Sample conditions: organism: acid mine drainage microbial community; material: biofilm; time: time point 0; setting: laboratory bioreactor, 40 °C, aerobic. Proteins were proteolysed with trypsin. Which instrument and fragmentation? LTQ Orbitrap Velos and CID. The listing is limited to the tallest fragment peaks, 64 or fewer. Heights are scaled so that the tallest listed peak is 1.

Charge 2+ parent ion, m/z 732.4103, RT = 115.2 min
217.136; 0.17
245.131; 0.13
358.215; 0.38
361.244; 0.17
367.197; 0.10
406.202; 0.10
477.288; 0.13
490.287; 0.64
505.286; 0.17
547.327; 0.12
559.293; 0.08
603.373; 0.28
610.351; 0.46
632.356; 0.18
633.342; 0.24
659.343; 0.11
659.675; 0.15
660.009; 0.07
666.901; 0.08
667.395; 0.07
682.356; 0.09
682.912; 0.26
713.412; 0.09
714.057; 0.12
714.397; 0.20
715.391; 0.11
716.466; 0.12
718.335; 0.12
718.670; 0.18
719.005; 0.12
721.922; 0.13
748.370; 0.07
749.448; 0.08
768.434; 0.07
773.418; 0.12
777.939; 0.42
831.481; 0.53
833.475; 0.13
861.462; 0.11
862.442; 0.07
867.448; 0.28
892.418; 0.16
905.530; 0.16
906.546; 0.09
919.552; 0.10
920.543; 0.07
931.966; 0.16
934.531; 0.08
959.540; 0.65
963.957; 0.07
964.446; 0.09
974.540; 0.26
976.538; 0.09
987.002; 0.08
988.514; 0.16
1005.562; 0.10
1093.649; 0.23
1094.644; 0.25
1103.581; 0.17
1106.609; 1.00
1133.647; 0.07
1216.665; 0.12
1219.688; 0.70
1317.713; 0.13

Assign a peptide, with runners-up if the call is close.
* MLLFQDILELTK	secure, 99%

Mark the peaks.
217.14 a2 | 245.13 b2 | 358.22 b3 | 361.24 y3 | 477.29 a4 | 490.29 y4 | 505.29 b4 | 603.37 y5 | 610.35 y10++ | 633.34 b5 | 748.37 b6 | 831.48 y7 | 861.46 b7 | 959.54 y8 | 974.54 b8 | 1103.58 b9 | 1106.61 y9 | 1216.67 b10 | 1219.69 y10 | 1317.71 b11

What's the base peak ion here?
The peak at m/z 1106.609 is the ion y9, which here means the last 9 residues (FQDILELTK), charge 1+.

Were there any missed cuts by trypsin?
None present.

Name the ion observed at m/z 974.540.
m/z 974.540 is identified as b8, representing the first 8 residues (MLLFQDIL), charge 1+.